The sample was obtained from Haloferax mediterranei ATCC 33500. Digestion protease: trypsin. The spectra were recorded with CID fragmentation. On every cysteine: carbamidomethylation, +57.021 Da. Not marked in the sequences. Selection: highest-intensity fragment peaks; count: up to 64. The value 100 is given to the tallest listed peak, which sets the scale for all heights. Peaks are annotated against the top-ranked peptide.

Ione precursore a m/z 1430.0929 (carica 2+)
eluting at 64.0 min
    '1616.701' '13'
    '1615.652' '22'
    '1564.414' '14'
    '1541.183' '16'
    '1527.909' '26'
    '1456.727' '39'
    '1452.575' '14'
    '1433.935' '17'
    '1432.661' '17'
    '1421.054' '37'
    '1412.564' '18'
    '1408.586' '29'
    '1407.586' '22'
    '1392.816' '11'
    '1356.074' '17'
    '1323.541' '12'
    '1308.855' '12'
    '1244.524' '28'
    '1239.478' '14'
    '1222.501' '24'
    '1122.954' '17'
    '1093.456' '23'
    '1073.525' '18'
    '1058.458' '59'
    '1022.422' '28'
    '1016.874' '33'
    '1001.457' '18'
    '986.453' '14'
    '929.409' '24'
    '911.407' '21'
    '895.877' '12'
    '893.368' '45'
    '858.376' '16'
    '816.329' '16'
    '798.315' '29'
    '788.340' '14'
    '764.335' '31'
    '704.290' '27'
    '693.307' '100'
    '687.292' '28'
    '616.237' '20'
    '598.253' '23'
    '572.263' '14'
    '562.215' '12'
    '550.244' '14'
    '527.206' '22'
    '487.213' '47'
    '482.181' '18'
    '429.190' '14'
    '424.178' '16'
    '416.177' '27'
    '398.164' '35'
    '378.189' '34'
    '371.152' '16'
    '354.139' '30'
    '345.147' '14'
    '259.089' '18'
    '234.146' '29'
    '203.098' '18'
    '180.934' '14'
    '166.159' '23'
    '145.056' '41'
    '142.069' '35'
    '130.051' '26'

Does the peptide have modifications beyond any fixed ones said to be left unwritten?
No, none.

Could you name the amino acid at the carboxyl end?
That is lysine (K).

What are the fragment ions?
y2 234.146 | y4 378.189 | y7 693.307 | y8 764.335 | y9 893.368 | y10 1022.422 | y11 1093.456 | y12 1222.501 | y13 1323.541 | y14 1452.575 | y15 1615.652 | b4 345.147 | b5 416.177 | b6 487.213 | b8 687.292 | b9 816.329 | b10 929.409 | b11 1058.458 | b13 1244.524 | b14 1407.586 | b5-H2O 398.164 | b7-H2O 598.253 | b9-H2O 798.315 | b10-H2O 911.407 | a9 788.340 | p-H2O^2 1421.054 | internal-EE 259.089 | b14+i 1408.586

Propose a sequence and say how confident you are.
  GGETAAEAELEGEYETEAEEAGEESGSK (0.99)

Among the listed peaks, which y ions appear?
y2, y4, y7, y8, y9, y10, y11, y12, y13, y14 and y15.